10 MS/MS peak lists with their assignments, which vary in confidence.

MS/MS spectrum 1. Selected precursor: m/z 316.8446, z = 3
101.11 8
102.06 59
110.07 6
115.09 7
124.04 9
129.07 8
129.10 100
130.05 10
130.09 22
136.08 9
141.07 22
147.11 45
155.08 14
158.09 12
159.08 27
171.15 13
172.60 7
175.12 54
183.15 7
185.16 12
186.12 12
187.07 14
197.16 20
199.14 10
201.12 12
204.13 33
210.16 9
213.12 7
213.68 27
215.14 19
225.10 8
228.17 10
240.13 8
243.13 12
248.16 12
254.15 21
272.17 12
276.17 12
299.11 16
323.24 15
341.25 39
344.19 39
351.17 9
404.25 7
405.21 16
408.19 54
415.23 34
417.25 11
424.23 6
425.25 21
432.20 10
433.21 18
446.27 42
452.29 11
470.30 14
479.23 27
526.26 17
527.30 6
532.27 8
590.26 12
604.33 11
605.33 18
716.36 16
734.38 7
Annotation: y1 +K 147.11 | y2 +G 204.13 | y3 +M[Oxidation] 351.17 | y4 +G 408.19 | y5 +A 479.23 | b2 +KV 228.17 | b3 +L 341.25 | b4 +E 470.30 | y1-H2O 129.10 | y1-NH3 130.09 | y2-H2O 186.12 | y4-CH4SO 344.19 | y5-CH4SO 415.23 | y6-H2O 590.26 | b2-H2O 210.16 | b3-H2O 323.24 | b4-H2O 452.29 | a1 101.11 | Imm-E 102.06
Call: KVLEAGM[Oxidation]GK
ID confidence: 0.99
Close rivals: none in contention
Share of listed intensity explained: 46%
Backbone bonds with an ion: 7 of 8

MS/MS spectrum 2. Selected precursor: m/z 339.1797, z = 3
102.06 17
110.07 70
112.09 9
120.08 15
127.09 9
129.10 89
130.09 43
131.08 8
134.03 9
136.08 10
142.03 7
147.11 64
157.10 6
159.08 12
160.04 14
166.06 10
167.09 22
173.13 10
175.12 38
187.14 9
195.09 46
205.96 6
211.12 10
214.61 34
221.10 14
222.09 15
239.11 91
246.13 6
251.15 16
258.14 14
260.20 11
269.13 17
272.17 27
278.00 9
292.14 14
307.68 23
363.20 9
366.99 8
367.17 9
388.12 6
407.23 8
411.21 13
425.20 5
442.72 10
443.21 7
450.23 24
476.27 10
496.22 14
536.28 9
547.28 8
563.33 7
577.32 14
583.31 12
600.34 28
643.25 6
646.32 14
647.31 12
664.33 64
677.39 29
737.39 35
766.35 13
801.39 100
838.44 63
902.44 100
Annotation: y1 +K 147.11 | y2 +I 260.20 | y3 +M[Oxidation] 407.23 | y4 +E 536.28 | y5 +Q 664.33 | y6 +H 801.39 | y7 +T 902.44 | y1-H2O 129.10 | y1-NH3 130.09 | y5-CH4SO 600.34 | y5-H2O 646.32 | y5-NH3 647.31 | y6-CH4SO 737.39 | y7-CH4SO 838.44 | y7-H2O²⁺ 442.72 | y7-NH3²⁺ 443.21 | a2 187.14 | int. THQ 367.17 | int. THQE 496.22 | Imm-E 102.06 | Imm-H 110.07
Call: ITHQEM[Oxidation]IK
ID confidence: 0.99
Close rivals: none in contention
Share of listed intensity explained: 53%
Backbone bonds with an ion: 7 of 7

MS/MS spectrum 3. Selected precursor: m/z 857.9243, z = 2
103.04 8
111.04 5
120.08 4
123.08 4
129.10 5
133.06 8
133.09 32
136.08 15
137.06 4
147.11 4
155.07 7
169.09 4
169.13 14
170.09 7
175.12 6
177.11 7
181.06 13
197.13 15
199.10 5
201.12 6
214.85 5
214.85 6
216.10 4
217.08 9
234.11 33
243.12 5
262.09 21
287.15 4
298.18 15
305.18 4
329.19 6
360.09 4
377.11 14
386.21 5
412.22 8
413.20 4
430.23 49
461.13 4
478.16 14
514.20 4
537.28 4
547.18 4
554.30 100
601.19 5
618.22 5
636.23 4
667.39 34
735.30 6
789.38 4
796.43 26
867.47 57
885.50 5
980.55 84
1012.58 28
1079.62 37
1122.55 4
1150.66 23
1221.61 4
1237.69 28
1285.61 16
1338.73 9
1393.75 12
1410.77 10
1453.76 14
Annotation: y1 +R 175.12 | y3 +PG 329.19 | y4 +G 386.21 | y6 +PA 554.30 | y7 +I 667.39 | y8 +E 796.43 | y9 +A 867.47 | y10 +L 980.55 | y11 +V 1079.62 | y12 +A 1150.66 | y13 +S 1237.69 | y14 +T 1338.73 | y15 +D 1453.76 | b2 +NM[Oxidation] 262.09 | b3 +D 377.11 | b4 +T 478.16 | b6 +SA 636.23 | b7 +V 735.30 | y6-NH3 537.28 | b3-NH3 360.09 | b4-NH3 461.13 | b5-H2O 547.18 | b6-H2O 618.22 | int. DT 217.08
Call: NM[Oxidation]DTSAVLAEIPAGPGR
ID confidence: 0.99
Close rivals: none in contention
Share of listed intensity explained: 56%
Backbone bonds with an ion: 13 of 16

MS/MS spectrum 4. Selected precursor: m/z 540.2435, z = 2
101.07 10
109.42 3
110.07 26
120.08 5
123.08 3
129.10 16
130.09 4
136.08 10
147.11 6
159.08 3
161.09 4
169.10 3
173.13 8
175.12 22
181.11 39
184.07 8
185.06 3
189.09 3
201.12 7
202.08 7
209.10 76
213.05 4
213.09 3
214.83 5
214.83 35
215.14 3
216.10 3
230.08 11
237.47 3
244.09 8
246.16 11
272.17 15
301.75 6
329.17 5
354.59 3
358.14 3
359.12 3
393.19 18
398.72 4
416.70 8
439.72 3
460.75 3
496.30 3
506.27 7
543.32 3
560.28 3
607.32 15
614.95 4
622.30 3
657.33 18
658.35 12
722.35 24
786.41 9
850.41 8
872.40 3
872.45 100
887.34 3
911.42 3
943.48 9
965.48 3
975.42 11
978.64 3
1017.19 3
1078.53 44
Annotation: y1 +R 175.12 | y2 +A 246.16 | y3 +M[Oxidation] 393.19 | y4 +L 506.27 | y5 +T 607.32 | y6 +D 722.35 | y7 +Q 850.41 | b2 +ND 230.08 | b3 +Q 358.14 | y5-CH4SO 543.32 | y6-CH4SO 658.35 | y7-CH4SO 786.41 | y7-H2O²⁺ 416.70 | b2-NH3 213.05 | a2 202.08 | Imm-Q 101.07
Call: NDQDTLM[Oxidation]AR
ID confidence: 0.99
Close rivals: none in contention
Share of listed intensity explained: 24%
Backbone bonds with an ion: 7 of 8

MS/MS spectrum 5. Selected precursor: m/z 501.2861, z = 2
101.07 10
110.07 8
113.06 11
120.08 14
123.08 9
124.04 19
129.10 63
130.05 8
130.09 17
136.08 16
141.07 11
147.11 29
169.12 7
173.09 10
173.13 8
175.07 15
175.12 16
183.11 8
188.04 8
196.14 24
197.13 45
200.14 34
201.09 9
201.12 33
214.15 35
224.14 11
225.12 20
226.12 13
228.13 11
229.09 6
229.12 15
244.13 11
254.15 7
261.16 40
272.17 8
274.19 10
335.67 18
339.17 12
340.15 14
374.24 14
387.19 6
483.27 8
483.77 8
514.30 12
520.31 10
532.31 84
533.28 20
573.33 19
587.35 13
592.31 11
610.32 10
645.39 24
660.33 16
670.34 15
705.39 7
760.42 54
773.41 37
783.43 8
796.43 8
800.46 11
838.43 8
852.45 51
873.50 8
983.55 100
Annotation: y1 +K 147.11 | y2 +N 261.16 | y3 +L 374.24 | y5 +GT 532.31 | y6 +L 645.39 | y7 +D 760.42 | y8 +L 873.50 | y1-H2O 129.10 | y1-NH3 130.09 | y2-NH3 244.13 | y5-H2O 514.30 | b2-H2O 224.14 | b2-NH3 225.12 | b3-H2O 339.17 | b3-NH3 340.15 | b6-H2O 610.32 | b8-NH3 838.43 | a1 101.07 | a2 214.15 | int. DLGT 387.19
Call: QLDLGTLNK
ID confidence: 0.99
Close rivals: none in contention
Share of listed intensity explained: 39%
Backbone bonds with an ion: 7 of 8

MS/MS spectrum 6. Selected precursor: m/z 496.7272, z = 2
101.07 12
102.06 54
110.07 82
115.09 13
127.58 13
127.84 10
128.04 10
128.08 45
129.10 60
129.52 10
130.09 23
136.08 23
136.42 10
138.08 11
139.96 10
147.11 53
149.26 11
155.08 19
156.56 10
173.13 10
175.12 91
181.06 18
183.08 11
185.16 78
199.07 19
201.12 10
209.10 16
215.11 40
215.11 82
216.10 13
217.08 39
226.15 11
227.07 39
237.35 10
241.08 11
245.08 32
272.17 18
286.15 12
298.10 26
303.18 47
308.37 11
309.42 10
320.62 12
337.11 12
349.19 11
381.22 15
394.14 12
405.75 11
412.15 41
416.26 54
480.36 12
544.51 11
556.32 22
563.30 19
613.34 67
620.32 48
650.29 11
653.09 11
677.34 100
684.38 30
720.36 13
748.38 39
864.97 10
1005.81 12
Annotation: y1 +R 175.12 | y2 +Q 303.18 | y3 +I 416.26 | y4 +M[Oxidation] 563.30 | y5 +G 620.32 | y6 +G 677.34 | y7 +A 748.38 | b2 +ED 245.08 | y2-NH3 286.15 | y5-CH4SO 556.32 | y6-CH4SO 613.34 | y7-CH4SO 684.38 | b2-H2O 227.07 | b3-H2O 298.10 | b5-H2O 412.15 | a1 102.06 | a2 217.08 | Imm-Q 101.07
Call: EDAGGM[Oxidation]IQR
ID confidence: 0.99
Close rivals: none in contention
Share of listed intensity explained: 45%
Backbone bonds with an ion: 7 of 8

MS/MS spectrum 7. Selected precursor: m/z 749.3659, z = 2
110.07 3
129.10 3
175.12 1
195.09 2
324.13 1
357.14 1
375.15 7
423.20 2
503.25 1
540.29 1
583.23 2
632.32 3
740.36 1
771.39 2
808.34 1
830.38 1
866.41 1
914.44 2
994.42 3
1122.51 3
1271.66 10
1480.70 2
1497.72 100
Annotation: y1 +R 175.12 | y5 632.32 | y10 1271.66 | b7 866.41 | y6-NH3 771.39 | precursor-H2O²⁺ 740.36 | precursor 1497.72
Call: [Gln->pyro-Glu]-QDQQNIRPLC[Carbamidomethyl]SR
ID confidence: 0.90
Close rivals: none in contention
Share of listed intensity explained: 77%
Backbone bonds with an ion: 3 of 11

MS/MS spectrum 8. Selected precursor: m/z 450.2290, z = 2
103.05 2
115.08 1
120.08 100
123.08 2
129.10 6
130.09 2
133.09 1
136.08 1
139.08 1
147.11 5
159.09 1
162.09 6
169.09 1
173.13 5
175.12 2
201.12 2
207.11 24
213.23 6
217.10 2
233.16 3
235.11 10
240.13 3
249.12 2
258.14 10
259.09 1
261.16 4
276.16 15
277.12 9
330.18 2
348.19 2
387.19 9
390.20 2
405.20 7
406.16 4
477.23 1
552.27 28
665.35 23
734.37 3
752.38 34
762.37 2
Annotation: y1 +K 147.11 | y2 +E 276.16 | y3 +E 405.20 | y4 +F 552.27 | y5 +I 665.35 | y6 +S 752.38 | b2 +FS 235.11 | b3 +I 348.19 | y1-H2O 129.10 | y1-NH3 130.09 | y2-H2O 258.14 | y3-H2O 387.19 | y6-H2O 734.37 | b2-H2O 217.10 | b3-H2O 330.18 | a2 207.11 | int. SI-CO 173.13 | int. SI 201.12 | int. IF-CO 233.16 | int. FE-CO 249.12 | int. EE 259.09 | int. IF 261.16 | int. FE 277.12 | int. IFE 390.20 | int. FEE 406.16 | int. SIFE 477.23 | Imm-F 120.08
Call: FSIFEEK
ID confidence: 0.95
Close rivals: none in contention
Share of listed intensity explained: 91%
Backbone bonds with an ion: 6 of 6

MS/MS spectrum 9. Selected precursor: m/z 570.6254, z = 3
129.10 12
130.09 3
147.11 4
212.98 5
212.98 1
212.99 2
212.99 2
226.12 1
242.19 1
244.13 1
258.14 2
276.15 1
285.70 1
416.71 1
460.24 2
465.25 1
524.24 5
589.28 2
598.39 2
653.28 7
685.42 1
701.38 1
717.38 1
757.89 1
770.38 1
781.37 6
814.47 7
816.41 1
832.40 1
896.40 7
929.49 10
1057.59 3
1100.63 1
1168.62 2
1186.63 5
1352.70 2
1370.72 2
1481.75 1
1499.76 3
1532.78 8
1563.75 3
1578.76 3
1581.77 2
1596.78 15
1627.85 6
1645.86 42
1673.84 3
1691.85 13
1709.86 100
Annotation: -
Call: no reliable match

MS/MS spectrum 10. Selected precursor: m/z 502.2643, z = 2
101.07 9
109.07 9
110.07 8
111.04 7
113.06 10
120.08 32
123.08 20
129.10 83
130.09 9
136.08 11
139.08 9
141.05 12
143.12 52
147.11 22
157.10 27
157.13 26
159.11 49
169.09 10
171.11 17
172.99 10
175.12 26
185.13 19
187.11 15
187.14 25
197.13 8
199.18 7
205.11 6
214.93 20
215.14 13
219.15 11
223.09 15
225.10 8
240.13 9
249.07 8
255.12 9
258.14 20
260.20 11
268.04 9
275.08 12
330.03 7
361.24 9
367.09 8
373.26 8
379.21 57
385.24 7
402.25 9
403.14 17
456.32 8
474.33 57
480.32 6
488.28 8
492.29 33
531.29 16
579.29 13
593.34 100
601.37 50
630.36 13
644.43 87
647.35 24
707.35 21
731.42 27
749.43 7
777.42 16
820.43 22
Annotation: -
Call: unknown

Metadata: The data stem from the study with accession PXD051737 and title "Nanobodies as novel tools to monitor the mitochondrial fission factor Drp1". Sample from Homo sapiens. The proteins had been digested by trypsin. Source instrument: Q Exactive HF. Note that fragments of known charge are reported as if singly charged.